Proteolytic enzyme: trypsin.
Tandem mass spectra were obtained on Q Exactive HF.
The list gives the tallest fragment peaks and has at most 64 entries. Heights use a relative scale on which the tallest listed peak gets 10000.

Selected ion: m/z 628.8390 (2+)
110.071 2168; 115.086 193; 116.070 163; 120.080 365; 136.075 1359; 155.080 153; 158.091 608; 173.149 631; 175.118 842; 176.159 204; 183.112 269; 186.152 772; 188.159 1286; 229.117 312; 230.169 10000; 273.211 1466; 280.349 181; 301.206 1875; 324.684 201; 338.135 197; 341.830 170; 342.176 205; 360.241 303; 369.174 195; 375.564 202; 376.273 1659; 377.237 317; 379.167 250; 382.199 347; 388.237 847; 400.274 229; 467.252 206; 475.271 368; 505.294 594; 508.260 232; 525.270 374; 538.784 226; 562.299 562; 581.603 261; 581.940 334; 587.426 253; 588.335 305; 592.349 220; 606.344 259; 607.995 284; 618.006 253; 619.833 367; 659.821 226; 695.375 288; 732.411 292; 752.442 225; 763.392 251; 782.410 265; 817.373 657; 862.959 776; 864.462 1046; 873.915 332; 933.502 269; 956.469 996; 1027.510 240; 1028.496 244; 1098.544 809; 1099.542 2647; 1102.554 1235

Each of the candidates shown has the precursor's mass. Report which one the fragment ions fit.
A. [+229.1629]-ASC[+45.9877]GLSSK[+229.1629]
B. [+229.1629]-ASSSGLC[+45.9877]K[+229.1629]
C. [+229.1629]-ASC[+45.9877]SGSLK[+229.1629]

Option B. A count of matched b and y ions gives 4 for A, 10 for B and 4 for C.

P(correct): 0.99
Ion assignments:
| m/z | ion |
|---|---|
| 230.17 | cleaved tag |
| 273.21 | a1 |
| 301.21 | b1 |
| 360.24 | a2 |
| 376.27 | y1 |
| 388.24 | b2 |
| 475.27 | b3 |
| 525.27 | y2 |
| 562.30 | b4 |
| 619.83 | p-H2O++ |
| 695.38 | y4 |
| 732.41 | b6 |
| 782.41 | y5 |
| 956.47 | y7 |